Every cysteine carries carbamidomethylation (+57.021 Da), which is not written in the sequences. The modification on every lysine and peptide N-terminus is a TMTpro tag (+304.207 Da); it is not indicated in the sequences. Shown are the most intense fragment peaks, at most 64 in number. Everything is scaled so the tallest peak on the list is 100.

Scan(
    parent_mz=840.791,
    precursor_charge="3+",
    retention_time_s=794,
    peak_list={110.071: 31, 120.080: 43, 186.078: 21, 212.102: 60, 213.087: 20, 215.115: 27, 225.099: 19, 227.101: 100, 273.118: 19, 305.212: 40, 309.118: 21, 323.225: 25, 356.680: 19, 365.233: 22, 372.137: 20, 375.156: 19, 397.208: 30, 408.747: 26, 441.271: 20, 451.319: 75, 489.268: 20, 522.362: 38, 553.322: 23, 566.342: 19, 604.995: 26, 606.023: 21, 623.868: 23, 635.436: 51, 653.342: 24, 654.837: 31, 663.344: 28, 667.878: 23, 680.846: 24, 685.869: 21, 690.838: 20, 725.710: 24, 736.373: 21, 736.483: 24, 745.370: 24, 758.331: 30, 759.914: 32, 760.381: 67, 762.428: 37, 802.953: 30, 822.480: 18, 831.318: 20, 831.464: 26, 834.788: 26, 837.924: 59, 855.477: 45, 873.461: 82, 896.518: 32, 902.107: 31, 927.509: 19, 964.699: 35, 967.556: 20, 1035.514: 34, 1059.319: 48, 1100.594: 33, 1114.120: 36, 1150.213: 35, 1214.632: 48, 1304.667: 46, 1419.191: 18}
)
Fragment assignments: 305.212: tag ion, 451.319: y1, 522.362: y2, 635.436: y3, 736.483: y4, 760.381: b3, 834.788: p-H2O(3+), 873.461: b4, 896.518: y5, 967.556: y6, 1100.594: b6, 1214.632: b7
ID: YYEILNNPELACTLAK - 99%
PTMs: only the fixed ones
Bonds covered: 10 of 15
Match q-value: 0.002
From protein: 14-3-3 protein theta (YWHAQ, P27348)
Species: Homo sapiens
Precursor neutral mass: 2519.351 Da
Order taken from the database: Y1-E3, L5-N6, P8-L10

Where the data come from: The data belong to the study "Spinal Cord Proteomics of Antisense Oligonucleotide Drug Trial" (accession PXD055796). This one is from Homo sapiens. Conditions of this sample: run type: fraction series; material: spinal cord tissue; extract: high-pH reversed-phase peptide fraction; fraction: 05. Proteins were proteolysed with trypsin. MS instrument: Orbitrap Astral | fragmentation: HCD.